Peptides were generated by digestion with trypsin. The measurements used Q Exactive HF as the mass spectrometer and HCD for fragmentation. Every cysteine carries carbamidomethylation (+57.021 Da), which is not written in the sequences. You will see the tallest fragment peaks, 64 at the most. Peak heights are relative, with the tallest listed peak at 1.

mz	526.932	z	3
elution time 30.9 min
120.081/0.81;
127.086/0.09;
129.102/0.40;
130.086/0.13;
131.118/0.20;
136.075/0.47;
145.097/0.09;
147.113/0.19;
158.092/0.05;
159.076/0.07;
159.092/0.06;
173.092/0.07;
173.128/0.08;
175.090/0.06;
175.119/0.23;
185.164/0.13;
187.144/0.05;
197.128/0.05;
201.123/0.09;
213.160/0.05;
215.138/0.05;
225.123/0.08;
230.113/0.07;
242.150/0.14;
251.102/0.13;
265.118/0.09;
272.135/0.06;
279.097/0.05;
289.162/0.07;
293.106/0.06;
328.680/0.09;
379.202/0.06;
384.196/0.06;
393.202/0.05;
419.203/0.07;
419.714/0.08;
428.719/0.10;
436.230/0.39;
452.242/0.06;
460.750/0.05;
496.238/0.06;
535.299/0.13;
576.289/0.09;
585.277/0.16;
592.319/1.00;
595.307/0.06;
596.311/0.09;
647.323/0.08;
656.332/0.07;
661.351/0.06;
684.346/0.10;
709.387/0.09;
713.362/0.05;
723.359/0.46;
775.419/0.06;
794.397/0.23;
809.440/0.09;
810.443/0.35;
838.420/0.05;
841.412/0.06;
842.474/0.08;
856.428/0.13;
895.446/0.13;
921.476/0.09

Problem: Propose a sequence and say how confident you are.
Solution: FGKHDVTAMGVFNR (prob. 0.99)

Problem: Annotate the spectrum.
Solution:
- 120.081: imm. F
- 145.097: TA-CO internal
- 158.092: y1-NH3
- 173.092: TA internal
- 173.128: VT-CO internal
- 175.119: y1
- 201.123: VT internal
- 272.135: y2-NH3
- 289.162: y2
- 384.196: b7-H2O²⁺
- 393.202: b7²⁺
- 419.203: y3-NH3
- 419.714: b8-H2O²⁺
- 428.719: b8²⁺
- 436.230: y3
- 452.242: b4-H2O
- 535.299: y4
- 585.277: b5
- 592.319: y5
- 684.346: b6
- 723.359: y6
- 794.397: y7
- 838.420: b8-H2O
- 856.428: b8
- 895.446: y8